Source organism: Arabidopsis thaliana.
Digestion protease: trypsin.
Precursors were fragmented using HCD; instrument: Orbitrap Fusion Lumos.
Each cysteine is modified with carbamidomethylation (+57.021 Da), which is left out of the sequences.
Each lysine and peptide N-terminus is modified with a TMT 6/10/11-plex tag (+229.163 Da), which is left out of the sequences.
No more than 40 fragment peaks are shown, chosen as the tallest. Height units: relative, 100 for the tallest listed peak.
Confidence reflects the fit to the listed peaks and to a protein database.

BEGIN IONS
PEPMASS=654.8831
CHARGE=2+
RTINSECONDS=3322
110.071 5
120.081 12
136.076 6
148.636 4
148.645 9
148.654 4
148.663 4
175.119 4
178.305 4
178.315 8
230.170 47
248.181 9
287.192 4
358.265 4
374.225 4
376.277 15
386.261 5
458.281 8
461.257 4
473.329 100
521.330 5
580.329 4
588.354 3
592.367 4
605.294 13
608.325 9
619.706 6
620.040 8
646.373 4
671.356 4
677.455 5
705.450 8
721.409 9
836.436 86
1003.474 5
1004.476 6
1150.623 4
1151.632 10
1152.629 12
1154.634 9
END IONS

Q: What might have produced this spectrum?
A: GSSFLDPK - very high

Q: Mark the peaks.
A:
y1: 376.277
y2: 473.329
y3: 588.354
b1: 287.192
b2: 374.225
b3: 461.257
b4: 608.325
b5: 721.409
b6: 836.436
y1-H2O: 358.265
a4: 580.329
prec-NH3^2: 646.373
F immonium: 120.081
whole tag: 230.170

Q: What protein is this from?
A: Oxygen-evolving enhancer protein 1-1, chloroplastic (PSBO1, P23321), residues 238 to 245 (shared; other genes: 5).

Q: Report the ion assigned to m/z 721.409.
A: The peak at m/z 721.409 comes from b5, that is, the first 5 residues (GSSFL), charge 1+.

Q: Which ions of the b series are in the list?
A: b1, b2, b3, b4, b5 and b6.

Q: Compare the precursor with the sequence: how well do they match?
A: A theoretical m/z of 654.8818 puts the error at +1.9 ppm.